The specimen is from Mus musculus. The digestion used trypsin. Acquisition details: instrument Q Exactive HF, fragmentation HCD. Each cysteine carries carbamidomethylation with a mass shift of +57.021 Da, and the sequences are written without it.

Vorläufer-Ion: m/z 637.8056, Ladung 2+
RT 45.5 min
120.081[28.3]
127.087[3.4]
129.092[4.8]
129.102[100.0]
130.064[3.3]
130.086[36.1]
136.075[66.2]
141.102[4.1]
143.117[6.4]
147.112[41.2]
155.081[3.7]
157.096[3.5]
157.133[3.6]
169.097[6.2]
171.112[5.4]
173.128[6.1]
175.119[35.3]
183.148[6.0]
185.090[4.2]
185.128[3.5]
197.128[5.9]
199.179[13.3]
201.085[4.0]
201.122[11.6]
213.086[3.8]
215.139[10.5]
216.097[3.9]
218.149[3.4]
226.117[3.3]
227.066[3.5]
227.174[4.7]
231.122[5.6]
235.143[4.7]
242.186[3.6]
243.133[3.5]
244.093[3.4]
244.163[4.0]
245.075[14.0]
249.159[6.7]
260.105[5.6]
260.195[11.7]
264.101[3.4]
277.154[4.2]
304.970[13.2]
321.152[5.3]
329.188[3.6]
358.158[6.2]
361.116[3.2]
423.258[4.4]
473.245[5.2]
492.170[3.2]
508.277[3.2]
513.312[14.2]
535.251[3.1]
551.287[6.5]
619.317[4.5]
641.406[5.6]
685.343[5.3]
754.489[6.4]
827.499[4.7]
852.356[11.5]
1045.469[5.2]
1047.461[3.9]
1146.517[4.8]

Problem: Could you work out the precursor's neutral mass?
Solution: The calculation (m/z − 1.00728) × 2 returns 1273.597 Da.

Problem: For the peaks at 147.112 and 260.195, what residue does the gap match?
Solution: Gap 113.083: leucine or isoleucine (L/I), residue mass 113.084.

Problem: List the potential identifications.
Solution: KTMNDFDYLK
Match probability: 0.99
Next best: none in contention

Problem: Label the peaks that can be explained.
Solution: 147.112 (y1) | 260.195 (y2) | 423.258 (y3) | 685.343 (y5) | 1045.469 (y8) | 1146.517 (y9) | 852.356 (b7) | 129.102 (y1-H2O) | 130.086 (y1-NH3) | 242.186 (y2-H2O) | 361.116 (MND internal) | 492.170 (NDFD internal) | 120.081 (Imm-F) | 136.075 (Imm-Y)

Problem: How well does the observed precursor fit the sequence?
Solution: That is an error of -3.6 ppm, since the calculated m/z is 637.8079.

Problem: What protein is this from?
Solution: RAC-gamma serine/threonine-protein kinase (Akt3, Q9WUA6), residues 143 to 152.

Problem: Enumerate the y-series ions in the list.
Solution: y1, y2, y3, y5, y8 and y9.

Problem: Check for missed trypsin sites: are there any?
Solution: 1 found, after K1.